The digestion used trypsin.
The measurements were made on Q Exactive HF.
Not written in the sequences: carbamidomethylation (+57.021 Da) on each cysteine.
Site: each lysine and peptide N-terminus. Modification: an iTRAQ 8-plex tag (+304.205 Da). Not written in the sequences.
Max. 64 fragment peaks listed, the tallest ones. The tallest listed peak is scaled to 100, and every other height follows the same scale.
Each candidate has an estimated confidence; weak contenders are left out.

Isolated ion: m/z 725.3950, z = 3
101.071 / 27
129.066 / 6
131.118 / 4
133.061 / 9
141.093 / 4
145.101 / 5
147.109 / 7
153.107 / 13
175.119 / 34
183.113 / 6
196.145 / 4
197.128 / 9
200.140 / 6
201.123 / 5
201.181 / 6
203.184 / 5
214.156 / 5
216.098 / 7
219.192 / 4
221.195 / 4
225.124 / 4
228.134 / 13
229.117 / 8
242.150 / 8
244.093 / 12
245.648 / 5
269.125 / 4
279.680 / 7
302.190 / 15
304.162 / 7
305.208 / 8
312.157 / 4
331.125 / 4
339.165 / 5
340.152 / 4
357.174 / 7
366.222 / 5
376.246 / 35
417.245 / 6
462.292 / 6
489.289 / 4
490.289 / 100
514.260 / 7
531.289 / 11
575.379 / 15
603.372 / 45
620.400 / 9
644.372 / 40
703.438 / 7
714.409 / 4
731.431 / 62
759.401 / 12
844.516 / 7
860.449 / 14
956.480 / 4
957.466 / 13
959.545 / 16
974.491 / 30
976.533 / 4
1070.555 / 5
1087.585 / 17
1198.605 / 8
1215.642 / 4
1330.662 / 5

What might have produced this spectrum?
1) ANLQIDQLNTDLNLER (firm)

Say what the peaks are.
m/z 101.071: immonium Q
m/z 175.119: y1
m/z 200.140: internal-NL-28
m/z 201.123: internal-ID-28
m/z 214.156: internal-LQ-28
m/z 216.098: internal-NT
m/z 228.134: internal-NL
m/z 229.117: internal-ID
m/z 242.150: internal-LQ
m/z 244.093: internal-DQ
m/z 304.162: y2
m/z 331.125: internal-NTD
m/z 357.174: internal-QID
m/z 376.246: b1
m/z 417.245: y3
m/z 462.292: a2
m/z 490.289: b2
m/z 514.260: y4-17
m/z 531.289: y4
m/z 575.379: a3
m/z 603.372: b3
m/z 644.372: y5
m/z 703.438: a4
m/z 714.409: b4-17
m/z 731.431: b4
m/z 759.401: y6
m/z 844.516: b5
m/z 860.449: y7
m/z 956.480: y8-18
m/z 957.466: y8-17
m/z 959.545: b6
m/z 974.491: y8
m/z 1070.555: y9-17
m/z 1087.585: precursor^2+
m/z 1198.605: y10-17
m/z 1215.642: y10
m/z 1330.662: y11